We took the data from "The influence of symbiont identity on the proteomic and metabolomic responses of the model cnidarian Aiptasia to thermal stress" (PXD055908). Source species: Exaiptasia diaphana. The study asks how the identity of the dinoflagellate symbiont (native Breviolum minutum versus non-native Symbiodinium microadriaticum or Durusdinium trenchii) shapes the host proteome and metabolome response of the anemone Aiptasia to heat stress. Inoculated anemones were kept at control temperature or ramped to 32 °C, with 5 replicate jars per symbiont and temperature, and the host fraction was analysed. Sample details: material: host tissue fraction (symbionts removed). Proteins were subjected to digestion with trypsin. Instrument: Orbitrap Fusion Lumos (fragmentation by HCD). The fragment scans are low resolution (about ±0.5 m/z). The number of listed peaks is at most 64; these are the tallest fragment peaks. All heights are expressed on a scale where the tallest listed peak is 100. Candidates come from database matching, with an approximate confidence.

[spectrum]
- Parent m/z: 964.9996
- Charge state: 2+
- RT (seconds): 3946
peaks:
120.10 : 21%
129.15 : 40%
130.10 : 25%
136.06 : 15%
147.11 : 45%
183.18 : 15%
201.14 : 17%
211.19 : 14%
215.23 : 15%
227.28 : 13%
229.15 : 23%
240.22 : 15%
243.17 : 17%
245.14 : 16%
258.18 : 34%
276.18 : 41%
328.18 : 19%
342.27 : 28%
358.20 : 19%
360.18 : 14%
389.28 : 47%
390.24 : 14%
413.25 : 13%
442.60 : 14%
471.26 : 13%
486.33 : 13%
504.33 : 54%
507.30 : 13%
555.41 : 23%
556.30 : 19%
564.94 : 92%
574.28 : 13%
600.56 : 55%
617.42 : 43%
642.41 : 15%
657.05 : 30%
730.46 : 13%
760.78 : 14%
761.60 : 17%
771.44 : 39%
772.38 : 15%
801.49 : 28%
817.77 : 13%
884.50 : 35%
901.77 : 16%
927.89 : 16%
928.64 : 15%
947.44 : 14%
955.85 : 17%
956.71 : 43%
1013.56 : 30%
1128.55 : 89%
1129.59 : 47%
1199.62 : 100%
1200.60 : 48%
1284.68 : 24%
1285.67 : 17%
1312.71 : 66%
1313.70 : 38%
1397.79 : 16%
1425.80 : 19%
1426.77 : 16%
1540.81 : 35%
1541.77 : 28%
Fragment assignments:
- y1 +K, 147.11
- y2 +E, 276.18
- y3 +L, 389.28
- y4 +D, 504.33
- y5 +I, 617.42
- y6 +I, 730.46
- y7 +A, 801.49
- b2 +[Carbamidomethyl]-NR, 328.18
- b4 +LN, 555.41
- b5 +S, 642.41
- b6 +E, 771.44
- b7 +L, 884.50
- b8 +E, 1013.56
- b8(2+), 507.30
- b9 +D, 1128.55
- b9(2+), 564.94
- b10 +A, 1199.62
- b10(2+), 600.56
- b11 +I, 1312.71
- b11(2+), 657.05
- b12 +I, 1425.80
- b13 +D, 1540.81
- y1-H2O, 129.15
- y2-H2O, 258.18
- y4-H2O, 486.33
- a3, 413.25
- a11, 1284.68
- a12, 1397.79
- precursor-H2O(2+), 955.85
- y3+i, 390.24
- b6+i, 772.38
- b9+i, 1129.59
- b10+i, 1200.60
- b11+i, 1313.70
- b12+i, 1426.77
- b13+i, 1541.77
Best match: [Carbamidomethyl]-NRLNSELEDAIIDLEK
P(correct): 0.65
Other possibilities: none of these - 0.35
Precursor neutral mass: 1927.985 Da